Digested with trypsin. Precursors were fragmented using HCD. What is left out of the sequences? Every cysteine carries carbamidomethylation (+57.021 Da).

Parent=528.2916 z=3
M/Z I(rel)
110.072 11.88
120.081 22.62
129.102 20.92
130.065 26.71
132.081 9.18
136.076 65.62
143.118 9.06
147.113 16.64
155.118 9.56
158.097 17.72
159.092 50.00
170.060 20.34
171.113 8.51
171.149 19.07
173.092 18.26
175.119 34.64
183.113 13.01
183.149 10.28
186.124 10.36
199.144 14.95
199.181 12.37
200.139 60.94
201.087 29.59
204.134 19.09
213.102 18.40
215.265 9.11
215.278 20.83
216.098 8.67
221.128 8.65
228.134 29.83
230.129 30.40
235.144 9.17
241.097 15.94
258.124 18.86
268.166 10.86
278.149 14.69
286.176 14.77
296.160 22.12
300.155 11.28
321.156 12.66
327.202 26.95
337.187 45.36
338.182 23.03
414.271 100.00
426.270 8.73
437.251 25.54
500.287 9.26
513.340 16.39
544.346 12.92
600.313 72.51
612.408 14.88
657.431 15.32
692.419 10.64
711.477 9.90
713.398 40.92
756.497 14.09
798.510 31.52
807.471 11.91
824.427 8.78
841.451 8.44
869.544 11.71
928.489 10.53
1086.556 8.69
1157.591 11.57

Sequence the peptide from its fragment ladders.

Neutral mass 1581.853 Da (precursor m/z 528.2916, 3+).

From the C-terminus, the y series, with water plus one proton (19.018) as its origin:
y1 175.119: +156.101 = R
y2 338.182: +163.063 = Y
y3 437.251: +99.069 = V
y4 600.313: +163.062 = Y
y5 713.398: +113.085 = L/I
y6 841.451: +128.053 = Q
y7 928.489: +87.038 = S
y9 1086.556: +158.067 = a gap that may be A + S, or G + T (this step gives no order)
y10 1157.591: +71.035 = A
Delta mass, final y ion to intact peptide (MH+): 425.27 = unidentified residues

b series (read from the N-terminus; start 1.007, a proton):
b2 228.134: +227.127 = a gap that may be A + R, or L/I + N, or Q + V (this step gives no order)
b3 327.202: +99.068 = V
b4 426.270: +99.068 = V

Combined: [227.127 Da]VVA[158.067 Da]SQLYVYR. These steps give only the mass of each gap. Read L as L or I.

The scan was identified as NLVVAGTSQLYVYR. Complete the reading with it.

NL accounts for the 227.127 gap (calc. 227.127).
GT accounts for the 158.067 gap (calc. 158.069).
The peptide's calculated mass is 1581.851 Da.

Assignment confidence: very high
Peak labels: 136.076 is Imm-Y | 175.119 is y(1) | 200.139 is a(2) | 228.134 is b(2) | 321.156 is y(2)-NH3 | 327.202 is b(3) | 338.182 is y(2) | 426.270 is b(4) | 437.251 is y(3) | 600.313 is y(4) | 713.398 is y(5) | 824.427 is y(6)-NH3 | 841.451 is y(6) | 928.489 is y(7) | 1086.556 is y(9) | 1157.591 is y(10)